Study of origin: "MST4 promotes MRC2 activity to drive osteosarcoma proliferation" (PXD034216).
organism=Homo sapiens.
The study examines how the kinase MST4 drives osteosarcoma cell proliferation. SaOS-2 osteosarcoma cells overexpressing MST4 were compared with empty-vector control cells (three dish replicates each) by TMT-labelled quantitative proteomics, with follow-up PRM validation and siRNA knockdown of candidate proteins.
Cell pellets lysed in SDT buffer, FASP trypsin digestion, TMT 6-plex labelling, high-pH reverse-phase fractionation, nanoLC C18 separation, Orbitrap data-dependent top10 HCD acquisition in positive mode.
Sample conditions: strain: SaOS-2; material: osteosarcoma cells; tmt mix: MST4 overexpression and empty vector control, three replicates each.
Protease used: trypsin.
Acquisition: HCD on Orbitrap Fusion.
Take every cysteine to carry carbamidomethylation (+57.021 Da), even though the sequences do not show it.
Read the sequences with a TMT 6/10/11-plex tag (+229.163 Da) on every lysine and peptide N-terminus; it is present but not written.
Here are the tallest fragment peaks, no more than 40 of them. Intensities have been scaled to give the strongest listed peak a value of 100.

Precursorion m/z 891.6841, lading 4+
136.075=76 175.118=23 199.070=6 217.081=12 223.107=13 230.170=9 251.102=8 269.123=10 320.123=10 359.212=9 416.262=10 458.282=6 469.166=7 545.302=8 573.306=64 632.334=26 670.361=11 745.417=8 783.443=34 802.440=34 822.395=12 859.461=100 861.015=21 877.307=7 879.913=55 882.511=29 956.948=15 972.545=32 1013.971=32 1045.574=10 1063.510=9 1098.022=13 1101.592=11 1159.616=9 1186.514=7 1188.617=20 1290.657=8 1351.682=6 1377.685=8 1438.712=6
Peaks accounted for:
ion	m/z
y1	175.118
y3	416.262
y4	545.302
y5	632.334
y6	745.417
y7	802.440
y8	859.461
y9	972.545
y10	1101.592
y11	1188.617
y12	1351.682
y13	1438.712
b1	359.212
b2	458.282
b3	573.306
b4	670.361
b5	783.443
b6	882.511
b7	1045.574
b8	1159.616
b9	1290.657
b10	1377.685
b12(2+)	822.395
b13(2+)	879.913
b15(2+)	956.948
b16(2+)	1013.971
b17(2+)	1063.510
b18-H2O(2+)	1098.022
internal-SE-H2O	199.070
internal-SE	217.081
internal-SY-CO	223.107
internal-SY	251.102
internal-PGN	269.123
internal-SHED	469.166
imm Y	136.075
intact tag	230.170
Best match: EVDPLVYNMSHEDPGNVSYSEIGGLSEQIR
Est. probability: 99%
Modifications: only the fixed ones
Error: -0.4 ppm
Share of listed intensity explained: 94%
Cleavages seen: 26 of 29
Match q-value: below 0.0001
Stretches of unproven order: H11-E12, P14-G15, Q28-I29